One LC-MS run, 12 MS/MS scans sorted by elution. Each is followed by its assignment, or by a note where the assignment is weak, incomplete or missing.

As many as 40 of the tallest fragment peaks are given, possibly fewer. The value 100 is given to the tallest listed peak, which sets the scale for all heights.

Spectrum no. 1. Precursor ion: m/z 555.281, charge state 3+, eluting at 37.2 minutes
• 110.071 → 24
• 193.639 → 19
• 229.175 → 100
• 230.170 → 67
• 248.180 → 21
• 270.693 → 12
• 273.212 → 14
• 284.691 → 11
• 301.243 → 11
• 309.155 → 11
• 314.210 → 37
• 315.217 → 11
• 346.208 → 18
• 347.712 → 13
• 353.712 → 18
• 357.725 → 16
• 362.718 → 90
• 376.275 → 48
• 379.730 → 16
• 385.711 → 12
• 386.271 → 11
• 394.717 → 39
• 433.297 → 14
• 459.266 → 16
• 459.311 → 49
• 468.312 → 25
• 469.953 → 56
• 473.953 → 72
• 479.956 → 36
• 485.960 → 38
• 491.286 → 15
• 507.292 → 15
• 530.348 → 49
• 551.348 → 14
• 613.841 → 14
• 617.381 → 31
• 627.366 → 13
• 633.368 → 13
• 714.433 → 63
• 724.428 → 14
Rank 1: [TMT6plex]-RVM[Oxidation]SS[Phospho]PSAM[Oxidation]K[TMT6plex] (prob. 0.75); or [TMT6plex]-RVM[Oxidation]S[Phospho]SPSAM[Oxidation]K[TMT6plex] (prob. 0.15)
Protein match: BRCA1-associated RING domain protein 1 (BARD1, Q99728)
Position in protein: 406-415
Identified fragments for the first candidate:
193.64  b1 2+
230.17  intact tag
376.28  y1
386.27  b1
394.72  b5-H3PO4 2+
459.31  y2-CH4SO
468.31  b2-NH3
530.35  y3-CH4SO
617.38  y4-CH4SO
714.43  y5-CH4SO

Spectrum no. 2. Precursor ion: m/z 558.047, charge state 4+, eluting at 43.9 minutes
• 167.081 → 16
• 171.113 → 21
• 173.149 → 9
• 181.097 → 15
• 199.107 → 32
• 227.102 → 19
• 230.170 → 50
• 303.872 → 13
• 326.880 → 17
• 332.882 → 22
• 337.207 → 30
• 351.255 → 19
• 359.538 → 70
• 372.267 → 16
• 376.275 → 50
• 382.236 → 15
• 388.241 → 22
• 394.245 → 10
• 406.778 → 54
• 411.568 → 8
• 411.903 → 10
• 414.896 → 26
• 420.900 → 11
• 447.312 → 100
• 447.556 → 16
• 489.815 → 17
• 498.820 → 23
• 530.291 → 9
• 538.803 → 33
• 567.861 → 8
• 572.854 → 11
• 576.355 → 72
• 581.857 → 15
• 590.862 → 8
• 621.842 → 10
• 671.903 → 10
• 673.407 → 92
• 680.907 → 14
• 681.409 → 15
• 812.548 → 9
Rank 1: [TMT6plex]-K[TMT6plex]RS[Phospho]PSPSPT[Phospho]PEAK[TMT6plex] (prob. 0.80); or [TMT6plex]-K[TMT6plex]RS[Phospho]PS[Phospho]PSPTPEAK[TMT6plex] (prob. 0.05)
Protein match: SWI/SNF complex subunit SMARCC2 (SMARCC2, Q8TAQ2)
Position in protein: 300-312
Identified fragments for the first candidate:
199.11  int(PE-CO)
227.10  int(PE)
230.17  intact tag
337.21  y4 2+
372.27  b2 2+
376.28  y1
406.78  b3-H3PO4 2+
447.31  y2
498.82  b5-H3PO4 2+
538.80  b5-H2O 2+
576.36  y3
590.86  b7-H3PO4 2+
673.41  y4
812.55  b3-H3PO4

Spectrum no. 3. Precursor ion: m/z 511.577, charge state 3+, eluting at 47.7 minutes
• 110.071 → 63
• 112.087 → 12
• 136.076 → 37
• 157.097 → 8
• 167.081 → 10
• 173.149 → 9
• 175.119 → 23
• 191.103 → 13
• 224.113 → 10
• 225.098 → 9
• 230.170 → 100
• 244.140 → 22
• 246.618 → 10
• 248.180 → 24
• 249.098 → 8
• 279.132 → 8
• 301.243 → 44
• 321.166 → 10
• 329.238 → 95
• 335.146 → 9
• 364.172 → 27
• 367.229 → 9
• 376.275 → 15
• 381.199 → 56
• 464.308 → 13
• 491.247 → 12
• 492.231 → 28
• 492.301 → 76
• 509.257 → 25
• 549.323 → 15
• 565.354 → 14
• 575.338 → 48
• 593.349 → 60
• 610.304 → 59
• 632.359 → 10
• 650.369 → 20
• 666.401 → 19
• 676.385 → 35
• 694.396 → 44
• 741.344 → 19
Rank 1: [TMT6plex]-VYTTMTQHS[Phospho]R (prob. 0.99)
Protein match: Protein AHNAK2 (AHNAK2, Q8IVF2)
Position in protein: 5534-5543
Order taken from the database: M5-S9
Identified fragments:
110.07  immonium H
112.09  immonium R-NH3
136.08  immonium Y
175.12  y1
191.10  y3-H3PO4 2+
230.17  intact tag
244.14  y2-H3PO4
301.24  a1
329.24  b1
381.20  y3-H3PO4
464.31  a2
492.30  b2
509.26  y4-H3PO4
565.35  a3
575.34  b3-H2O
593.35  b3
610.30  y5-H3PO4
666.40  a4
676.39  b4-H2O
694.40  b4
741.34  y6-H3PO4

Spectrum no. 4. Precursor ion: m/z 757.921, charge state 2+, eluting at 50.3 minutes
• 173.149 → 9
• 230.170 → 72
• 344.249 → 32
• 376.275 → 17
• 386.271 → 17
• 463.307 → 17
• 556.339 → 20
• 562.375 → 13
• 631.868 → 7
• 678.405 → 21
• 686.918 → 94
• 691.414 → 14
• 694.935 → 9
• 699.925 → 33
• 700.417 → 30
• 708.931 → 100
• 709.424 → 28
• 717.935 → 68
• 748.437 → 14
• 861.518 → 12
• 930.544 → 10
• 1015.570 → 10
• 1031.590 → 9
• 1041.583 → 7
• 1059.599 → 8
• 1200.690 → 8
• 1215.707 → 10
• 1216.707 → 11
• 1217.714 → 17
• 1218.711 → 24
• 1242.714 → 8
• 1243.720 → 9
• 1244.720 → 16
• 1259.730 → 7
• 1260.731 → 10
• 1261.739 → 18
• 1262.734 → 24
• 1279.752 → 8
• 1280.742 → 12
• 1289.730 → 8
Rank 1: [TMT6plex]-RTS[Phospho]LGEVSK[TMT6plex] (prob. 0.95); or [TMT6plex]-RT[Phospho]SLGEVSK[TMT6plex] (prob. 0.05)
Protein match: Neurabin-1 (PPP1R9A, Q9ULJ8)
Position in protein: 838-846
Order taken from the database: T2-S3
Identified fragments for the first candidate:
230.17  intact tag
376.28  y1
386.27  b1
463.31  y2
556.34  b3-H3PO4
562.38  y3
691.41  y4
708.93  p-H3PO4 2+
748.44  y5
861.52  y6
930.54  y7-H3PO4
1031.59  y8-H3PO4
1041.58  b8-H3PO4

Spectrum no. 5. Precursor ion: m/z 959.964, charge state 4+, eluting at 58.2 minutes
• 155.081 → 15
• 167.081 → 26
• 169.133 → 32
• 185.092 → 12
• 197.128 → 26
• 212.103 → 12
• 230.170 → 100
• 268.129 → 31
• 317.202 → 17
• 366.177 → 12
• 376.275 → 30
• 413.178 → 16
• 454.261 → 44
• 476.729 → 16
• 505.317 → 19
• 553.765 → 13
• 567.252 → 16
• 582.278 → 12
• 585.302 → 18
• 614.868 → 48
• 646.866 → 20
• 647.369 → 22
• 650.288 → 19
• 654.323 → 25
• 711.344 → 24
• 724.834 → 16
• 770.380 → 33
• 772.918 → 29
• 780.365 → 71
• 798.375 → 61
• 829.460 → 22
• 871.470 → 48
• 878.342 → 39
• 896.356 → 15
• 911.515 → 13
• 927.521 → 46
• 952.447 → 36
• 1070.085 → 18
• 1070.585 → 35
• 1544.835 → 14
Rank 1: [TMT6plex]-SHMS[Phospho]GSPGPGGSNTAPSTPVIGGSDK[TMT6plex]PGM[Oxidation]EEK[TMT6plex] (prob. 0.75); or [TMT6plex]-SHMSGS[Phospho]PGPGGSNTAPSTPVIGGSDK[TMT6plex]PGM[Oxidation]EEK[TMT6plex] (prob. 0.15)
Protein match: Extended synaptotagmin-2 (ESYT2, A0FGR8)
Position in protein: 688-719
Identified fragments for the first candidate:
212.10  int(GPG)
230.17  intact tag
317.20  b1
366.18  int(PGPGG)
376.28  y1
413.18  int(PGGSN)
454.26  b2
476.73  b8-H3PO4 2+
505.32  y2
553.77  b10-H3PO4 2+
582.28  b11-H3PO4 2+
585.30  b3
614.87  y7-CH4SO 2+
646.87  y7 2+
647.37  y7 2+ M+1
654.32  b4-H3PO4
711.34  b5-H3PO4
798.38  b6-H3PO4
871.47  y6-CH4SO
878.34  b6-H2O
896.36  b6
952.45  b8-H3PO4
1544.84  y11-CH4SO

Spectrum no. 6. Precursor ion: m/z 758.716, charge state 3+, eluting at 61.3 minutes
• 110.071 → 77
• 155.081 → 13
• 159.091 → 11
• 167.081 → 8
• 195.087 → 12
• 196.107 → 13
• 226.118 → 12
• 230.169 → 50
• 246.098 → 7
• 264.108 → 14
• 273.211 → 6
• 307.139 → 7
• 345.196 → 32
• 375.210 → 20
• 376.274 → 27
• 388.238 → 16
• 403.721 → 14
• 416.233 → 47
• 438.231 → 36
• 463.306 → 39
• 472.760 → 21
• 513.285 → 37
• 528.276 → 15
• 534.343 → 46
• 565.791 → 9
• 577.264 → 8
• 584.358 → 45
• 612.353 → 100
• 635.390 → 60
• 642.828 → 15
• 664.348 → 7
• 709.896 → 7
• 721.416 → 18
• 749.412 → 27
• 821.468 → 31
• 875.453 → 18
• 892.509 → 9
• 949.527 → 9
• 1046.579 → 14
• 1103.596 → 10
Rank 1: [TMT6plex]-DAPVHGS[Phospho]PTGPGAWTASK[TMT6plex] (prob. 0.99)
Protein match: Programmed cell death protein 2-like (PDCD2L, Q9BRP1)
Position in protein: 14-31
Order taken from the database: S7-T9
Identified fragments:
110.07  immonium H
155.08  int(GP)
159.09  immonium W
195.09  int(HG)
226.12  int(PGA)
230.17  intact tag
345.20  b1
375.21  b5 2+
376.27  y1
388.24  a2
403.72  b6 2+
416.23  b2
438.23  b7-H3PO4 2+
463.31  y2
513.29  b3
534.34  y3
565.79  b10-H3PO4 2+
577.26  b9-H2O 2+
584.36  a4
612.35  b4
635.39  y4
642.83  b12-H3PO4 2+
721.42  a5
749.41  b5
821.47  y5
875.45  b7-H3PO4
892.51  y6
949.53  y7
1046.58  y8
1103.60  y9

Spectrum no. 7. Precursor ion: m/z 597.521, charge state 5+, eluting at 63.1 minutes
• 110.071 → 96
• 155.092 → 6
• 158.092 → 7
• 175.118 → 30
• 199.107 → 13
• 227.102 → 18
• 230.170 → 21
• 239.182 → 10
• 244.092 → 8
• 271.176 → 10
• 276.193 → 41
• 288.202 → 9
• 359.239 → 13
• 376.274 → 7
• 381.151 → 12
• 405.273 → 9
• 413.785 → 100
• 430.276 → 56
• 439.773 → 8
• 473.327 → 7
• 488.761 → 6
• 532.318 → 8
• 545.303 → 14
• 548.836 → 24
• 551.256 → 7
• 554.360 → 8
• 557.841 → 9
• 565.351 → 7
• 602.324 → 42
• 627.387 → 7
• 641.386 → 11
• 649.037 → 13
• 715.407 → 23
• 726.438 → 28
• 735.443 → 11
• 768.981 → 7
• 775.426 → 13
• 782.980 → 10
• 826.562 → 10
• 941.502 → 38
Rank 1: [TMT6plex]-RK[TMT6plex]T[Phospho]PEASAIGLHQDPELGDAALR (prob. 0.98)
Protein match: Phosphatidylinositol-3,5-bisphosphate 3-phosphatase MTMR3 (MTMR3, Q13615)
Position in protein: 729-751
Order taken from the database: R1-G10, L11-D14, P15-E16
Identified fragments:
110.07  immonium H
158.09  y1-NH3
175.12  y1
199.11  int(PE-CO)
227.10  int(PE)
230.17  intact tag
244.09  int(QD)
271.18  y2-NH3
288.20  y2
359.24  y3
381.15  int(HQD)
413.79  b3-H3PO4 2+
430.28  y4
545.30  y5
602.32  y6
641.39  b8-H3PO4 2+
715.41  y7
726.44  b10-H3PO4 2+
775.43  b10 2+
782.98  b11-H3PO4 2+
826.56  b3-H3PO4
941.50  y9

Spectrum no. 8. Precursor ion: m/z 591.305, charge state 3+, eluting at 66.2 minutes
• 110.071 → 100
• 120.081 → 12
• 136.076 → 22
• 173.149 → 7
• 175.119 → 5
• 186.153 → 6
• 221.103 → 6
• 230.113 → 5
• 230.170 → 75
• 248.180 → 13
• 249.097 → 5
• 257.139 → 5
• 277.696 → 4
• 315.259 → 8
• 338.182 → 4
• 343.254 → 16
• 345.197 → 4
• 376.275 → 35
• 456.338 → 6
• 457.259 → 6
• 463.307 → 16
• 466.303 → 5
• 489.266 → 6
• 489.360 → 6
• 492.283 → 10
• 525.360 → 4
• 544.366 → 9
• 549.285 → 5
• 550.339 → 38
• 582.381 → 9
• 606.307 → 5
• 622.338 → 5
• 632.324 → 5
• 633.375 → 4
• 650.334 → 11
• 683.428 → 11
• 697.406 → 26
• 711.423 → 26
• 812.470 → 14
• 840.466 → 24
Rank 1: [TMT6plex]-LIS[Phospho]GEEHFSSK[TMT6plex] (prob. 0.99)
Protein match: DCN1-like protein 5 (DCUN1D5, Q9BTE7)
Position in protein: 39-49
Order taken from the database: S3-H7
Identified fragments:
110.07  immonium H
120.08  immonium F
230.17  intact tag
315.26  a1
343.25  b1
376.28  y1
456.34  b2
463.31  y2
489.27  b7-H3PO4 2+
525.36  b3-H3PO4
550.34  y3
582.38  b4-H3PO4
697.41  y4
711.42  b5-H3PO4
840.47  b6-H3PO4

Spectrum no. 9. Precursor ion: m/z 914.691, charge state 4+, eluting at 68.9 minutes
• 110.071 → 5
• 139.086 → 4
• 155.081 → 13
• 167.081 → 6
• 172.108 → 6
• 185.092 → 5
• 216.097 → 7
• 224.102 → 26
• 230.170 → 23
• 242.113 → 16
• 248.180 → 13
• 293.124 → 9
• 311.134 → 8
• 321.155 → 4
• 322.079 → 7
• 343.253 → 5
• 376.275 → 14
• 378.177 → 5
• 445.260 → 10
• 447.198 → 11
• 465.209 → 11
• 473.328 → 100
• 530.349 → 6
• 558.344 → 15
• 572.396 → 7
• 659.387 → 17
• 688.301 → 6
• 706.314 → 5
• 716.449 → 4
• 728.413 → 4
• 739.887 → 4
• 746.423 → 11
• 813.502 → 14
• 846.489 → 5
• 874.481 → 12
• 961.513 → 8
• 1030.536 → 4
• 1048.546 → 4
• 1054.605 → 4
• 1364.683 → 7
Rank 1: [TMT6plex]-TNLTSQSSTTNLPGS[Phospho]PGS[Phospho]PGSPGSPGSPGSVPK[TMT6plex] (prob. 0.10); or [TMT6plex]-TNLTSQSSTTNLPGS[Phospho]PGSPGS[Phospho]PGSPGSPGSVPK[TMT6plex] (prob. 0.10); or [TMT6plex]-TNLTSQSSTTNLPGSPGS[Phospho]PGS[Phospho]PGSPGSPGSVPK[TMT6plex] (prob. 0.10); or [TMT6plex]-TNLTSQSSTTNLPGSPGSPGS[Phospho]PGS[Phospho]PGSPGSVPK[TMT6plex] (prob. 0.10)
Identified fragments for the first candidate:
155.08  int(PG)
167.08  int(SP-H2O)
185.09  int(SP)
216.10  int(SQ)
224.10  int(PGS-H2O)
230.17  intact tag
242.11  int(PGS)
322.08  int(PGS[Phospho])
376.28  y1
445.26  b2
473.33  y2
530.35  a3
558.34  b3
572.40  y3
659.39  b4
716.45  y5
728.41  b5-H2O
746.42  b5
813.50  y6
846.49  a6
874.48  b6
961.51  b7
1030.54  b8-H2O
1048.55  b8
1054.61  y9
1364.68  b11

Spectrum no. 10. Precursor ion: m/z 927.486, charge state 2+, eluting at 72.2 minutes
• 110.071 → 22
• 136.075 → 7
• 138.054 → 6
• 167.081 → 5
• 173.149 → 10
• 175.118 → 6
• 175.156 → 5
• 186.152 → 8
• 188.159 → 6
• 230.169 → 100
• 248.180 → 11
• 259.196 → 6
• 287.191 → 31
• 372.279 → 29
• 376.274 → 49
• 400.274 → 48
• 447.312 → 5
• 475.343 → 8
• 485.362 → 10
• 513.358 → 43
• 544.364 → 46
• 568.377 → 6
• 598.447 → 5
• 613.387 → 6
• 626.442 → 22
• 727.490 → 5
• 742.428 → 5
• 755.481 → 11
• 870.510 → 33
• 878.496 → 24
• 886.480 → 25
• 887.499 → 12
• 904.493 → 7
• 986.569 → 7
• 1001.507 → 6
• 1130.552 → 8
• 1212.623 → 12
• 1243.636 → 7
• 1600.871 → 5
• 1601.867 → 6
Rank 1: [TMT6plex]-GILLEDGSES[Phospho]PAK[TMT6plex] (prob. 0.95)
Protein match: Retinoblastoma-like protein 2 (RBL2, Q08999)
Position in protein: 1103-1115
Order taken from the database: G7-S10
Identified fragments:
230.17  intact tag
259.20  a1
287.19  b1
372.28  a2
376.27  y1
400.27  b2
447.31  y2
485.36  a3
513.36  b3
544.36  y3
598.45  a4
613.39  y4-H3PO4
626.44  b4
727.49  a5
742.43  y5-H3PO4
755.48  b5
870.51  b6
878.50  p-H3PO4 2+
886.48  y7-H3PO4
1001.51  y8-H3PO4
1130.55  y9-H3PO4
1212.62  b10-H3PO4
1243.64  y10-H3PO4

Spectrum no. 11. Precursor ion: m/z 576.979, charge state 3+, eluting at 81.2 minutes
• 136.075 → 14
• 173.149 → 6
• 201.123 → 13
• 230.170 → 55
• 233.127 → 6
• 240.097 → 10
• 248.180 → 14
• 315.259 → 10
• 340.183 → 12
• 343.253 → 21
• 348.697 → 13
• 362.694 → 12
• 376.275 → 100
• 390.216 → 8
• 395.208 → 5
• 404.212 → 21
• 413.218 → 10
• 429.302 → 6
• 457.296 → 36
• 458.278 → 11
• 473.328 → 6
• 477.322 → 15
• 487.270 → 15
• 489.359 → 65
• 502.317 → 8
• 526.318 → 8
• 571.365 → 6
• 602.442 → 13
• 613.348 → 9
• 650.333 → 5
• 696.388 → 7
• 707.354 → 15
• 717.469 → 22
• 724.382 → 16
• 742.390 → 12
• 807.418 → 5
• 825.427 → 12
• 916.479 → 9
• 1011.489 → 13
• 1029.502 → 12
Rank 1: [TMT6plex]-LNS[Phospho]SETADLLK[TMT6plex] (prob. 0.55); or [TMT6plex]-LNSS[Phospho]ETADLLK[TMT6plex] (prob. 0.35); or [TMT6plex]-LNSSET[Phospho]ADLLK[TMT6plex] (prob. 0.05)
Protein match: TATA element modulatory factor (TMF1, P82094)
Position in protein: 539-549
Identified fragments for the first candidate:
230.17  intact tag
315.26  a1
343.25  b1
376.28  y1
429.30  a2
457.30  b2
489.36  y2
526.32  b3-H3PO4
602.44  y3
613.35  b4-H3PO4
717.47  y4
742.39  b5-H3PO4
1029.50  b8-H3PO4

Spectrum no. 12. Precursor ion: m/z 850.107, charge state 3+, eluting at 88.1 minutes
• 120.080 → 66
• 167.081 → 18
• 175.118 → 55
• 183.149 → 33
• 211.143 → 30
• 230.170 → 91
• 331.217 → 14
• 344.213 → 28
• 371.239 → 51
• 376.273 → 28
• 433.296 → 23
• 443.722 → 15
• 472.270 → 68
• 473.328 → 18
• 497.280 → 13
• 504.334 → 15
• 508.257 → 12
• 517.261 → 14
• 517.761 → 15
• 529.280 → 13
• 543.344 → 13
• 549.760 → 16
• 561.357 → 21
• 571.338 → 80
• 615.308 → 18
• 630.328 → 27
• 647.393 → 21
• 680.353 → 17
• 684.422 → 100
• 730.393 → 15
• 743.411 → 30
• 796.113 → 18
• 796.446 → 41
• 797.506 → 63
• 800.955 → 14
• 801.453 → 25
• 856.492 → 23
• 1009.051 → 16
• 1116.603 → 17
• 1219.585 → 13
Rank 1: [TMT6plex]-NQVIIPLVLS[Phospho]PDRDEDLM[Oxidation]R (prob. 0.90)
Protein match: Mediator of RNA polymerase II transcription subunit 8 (MED8, Q96G25)
Position in protein: 73-91
Order taken from the database: P6-M18
Identified fragments:
175.12  y1
230.17  intact tag
344.21  b1
371.24  y3-CH4SO
472.27  b2
543.34  a3
571.34  b3
615.31  y5-CH4SO
684.42  b4
797.51  b5

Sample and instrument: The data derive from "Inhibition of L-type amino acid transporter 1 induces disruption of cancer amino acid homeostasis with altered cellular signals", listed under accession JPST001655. Sample origin: Homo sapiens. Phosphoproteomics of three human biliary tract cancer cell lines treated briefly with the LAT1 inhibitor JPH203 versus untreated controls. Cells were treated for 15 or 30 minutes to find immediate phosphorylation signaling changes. Proteins were digested with trypsin. The mass spectrometer was Q Exactive.